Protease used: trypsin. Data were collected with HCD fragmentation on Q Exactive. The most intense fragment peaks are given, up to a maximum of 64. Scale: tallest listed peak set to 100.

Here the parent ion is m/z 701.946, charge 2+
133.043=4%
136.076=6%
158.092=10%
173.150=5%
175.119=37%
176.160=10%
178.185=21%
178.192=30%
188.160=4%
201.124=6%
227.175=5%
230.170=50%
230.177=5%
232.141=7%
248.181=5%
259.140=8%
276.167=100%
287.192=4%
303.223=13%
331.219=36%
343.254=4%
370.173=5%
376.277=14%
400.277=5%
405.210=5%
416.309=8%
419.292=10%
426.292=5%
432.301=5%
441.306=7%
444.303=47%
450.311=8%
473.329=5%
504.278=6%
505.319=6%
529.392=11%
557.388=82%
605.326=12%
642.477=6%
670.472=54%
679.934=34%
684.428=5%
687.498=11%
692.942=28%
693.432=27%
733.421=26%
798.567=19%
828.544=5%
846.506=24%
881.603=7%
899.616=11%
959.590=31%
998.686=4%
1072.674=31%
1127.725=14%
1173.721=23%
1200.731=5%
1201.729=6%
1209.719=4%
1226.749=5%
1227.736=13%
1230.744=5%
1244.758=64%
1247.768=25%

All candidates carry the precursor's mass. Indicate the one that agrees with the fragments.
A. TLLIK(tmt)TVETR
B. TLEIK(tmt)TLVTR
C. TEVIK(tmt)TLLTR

Answer A: TLLIK(tmt)TVETR.

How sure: 99%
Assignments:
y2: 276.167
tag ion: 230.170
y1: 175.119
p-H2O 2+: 692.942
p-NH3 2+: 693.432
b5: 798.567
b8: 1127.725
y5: 605.326
b6: 899.616
y1-NH3: 158.092
y2-NH3: 259.140
b6 2+: 450.311
b4: 441.306
b6-H2O: 881.603
y4: 504.278
y3: 405.210
b7: 998.686